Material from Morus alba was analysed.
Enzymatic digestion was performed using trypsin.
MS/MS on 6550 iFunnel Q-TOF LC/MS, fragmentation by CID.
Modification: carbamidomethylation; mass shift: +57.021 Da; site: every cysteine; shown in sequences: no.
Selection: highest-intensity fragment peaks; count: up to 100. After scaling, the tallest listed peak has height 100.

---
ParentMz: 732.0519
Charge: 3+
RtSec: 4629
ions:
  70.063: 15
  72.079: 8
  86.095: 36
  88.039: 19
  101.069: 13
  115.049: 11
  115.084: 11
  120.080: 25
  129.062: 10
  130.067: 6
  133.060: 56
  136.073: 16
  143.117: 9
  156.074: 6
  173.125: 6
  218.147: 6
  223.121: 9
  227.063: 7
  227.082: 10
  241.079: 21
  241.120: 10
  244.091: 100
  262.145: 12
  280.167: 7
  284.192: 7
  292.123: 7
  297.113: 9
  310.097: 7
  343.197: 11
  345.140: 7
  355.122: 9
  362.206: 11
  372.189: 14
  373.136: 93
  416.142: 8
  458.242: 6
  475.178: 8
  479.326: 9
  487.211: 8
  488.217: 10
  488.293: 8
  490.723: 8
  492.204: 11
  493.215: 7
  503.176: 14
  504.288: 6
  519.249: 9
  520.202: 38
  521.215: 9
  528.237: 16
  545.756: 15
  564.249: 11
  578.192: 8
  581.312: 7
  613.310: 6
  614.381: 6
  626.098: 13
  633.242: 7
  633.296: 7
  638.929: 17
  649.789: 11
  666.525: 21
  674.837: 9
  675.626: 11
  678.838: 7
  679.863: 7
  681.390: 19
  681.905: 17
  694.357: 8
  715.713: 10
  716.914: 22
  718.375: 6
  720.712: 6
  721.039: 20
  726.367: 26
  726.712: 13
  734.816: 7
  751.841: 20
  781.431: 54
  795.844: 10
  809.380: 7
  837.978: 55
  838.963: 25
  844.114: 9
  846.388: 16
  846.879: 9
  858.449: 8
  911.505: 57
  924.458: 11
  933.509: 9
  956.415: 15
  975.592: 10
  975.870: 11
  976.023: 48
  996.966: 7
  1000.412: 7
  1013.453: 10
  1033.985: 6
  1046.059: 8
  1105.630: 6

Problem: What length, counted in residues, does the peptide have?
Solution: A total of 19 residues.

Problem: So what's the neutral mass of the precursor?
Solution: The calculation (m/z − 1.00728) × 3 returns 2193.134 Da.

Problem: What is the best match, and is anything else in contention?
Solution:
* DQEFIEATREPSITFLVAK | high

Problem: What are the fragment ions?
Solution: 244.091 b2, 373.136 b3, 911.505 y16 2+, 837.978 y15 2+, 781.431 y14 2+, 976.023 y17 2+, 520.202 b4, 86.095 imm. L/I, 726.367 parent-NH3 3+, 120.080 imm. F, 716.914 y13 2+, 681.390 y12 2+, 88.039 a1, 70.063 imm. P, 545.756 b9 2+, 503.176 b4-NH3, 101.069 imm. Q, 492.204 a4, 362.206 int. ITF, 975.592 y9, 355.122 b3-H2O, 488.293 y9 2+, 72.079 imm. V, 345.140 a3, 809.380 b14 2+, 633.296 b5, 227.063 b2-NH3, 218.147 y2

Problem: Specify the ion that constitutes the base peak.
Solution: m/z 244.091 is identified as b2, representing the first 2 residues (DQ), charge 1+.

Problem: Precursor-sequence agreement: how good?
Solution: From the calculated m/z, 732.0512, an error of +1.0 ppm follows.

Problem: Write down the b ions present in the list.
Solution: b2, b3, b4, b5, b9 and b14.

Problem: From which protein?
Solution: Aspartic proteinase (L484_008067, W9RRG4, Morus notabilis), residues 175 to 193.